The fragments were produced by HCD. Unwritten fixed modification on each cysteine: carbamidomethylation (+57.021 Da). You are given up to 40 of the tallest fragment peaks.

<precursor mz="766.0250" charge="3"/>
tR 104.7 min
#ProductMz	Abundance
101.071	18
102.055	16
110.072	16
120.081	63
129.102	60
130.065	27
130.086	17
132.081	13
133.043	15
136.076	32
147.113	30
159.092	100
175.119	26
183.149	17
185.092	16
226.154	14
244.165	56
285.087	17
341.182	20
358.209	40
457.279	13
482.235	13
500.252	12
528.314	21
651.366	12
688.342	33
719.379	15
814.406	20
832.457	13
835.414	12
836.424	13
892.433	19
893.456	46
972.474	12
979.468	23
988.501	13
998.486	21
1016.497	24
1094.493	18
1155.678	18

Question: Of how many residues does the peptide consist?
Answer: 20 residues.

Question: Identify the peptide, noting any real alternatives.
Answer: {"EDVRVSQTTWDSGFCAVNPK": 0.99}

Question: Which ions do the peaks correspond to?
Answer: 101.071 immonium Q, 102.055 a1, 120.081 immonium F, 129.102 y1-H2O, 130.086 y1-NH3, 133.043 immonium C(cam), 147.113 y1, 159.092 immonium W, 226.154 y2-H2O, 244.165 y2, 341.182 y3-NH3, 358.209 y3, 457.279 y4, 482.235 b4-H2O, 500.252 b4, 528.314 y5, 688.342 y6, 814.406 b7, 835.414 y7, 836.424 y7 isotope, 892.433 y8, 979.468 y9, 988.501 a9, 998.486 b9-H2O, 1016.497 b9, 1094.493 y10

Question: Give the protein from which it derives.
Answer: Coronin-1A (CORO1A, P31146), residues 26 to 45.

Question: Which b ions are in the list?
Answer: b4, b7 and b9.

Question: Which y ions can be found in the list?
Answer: y1, y2, y3, y4, y5, y6, y7, y8, y9 and y10.

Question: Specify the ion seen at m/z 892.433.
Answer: Assignment for m/z 892.433: y8, i.e. the last 8 residues (GFCAVNPK), charge 1+.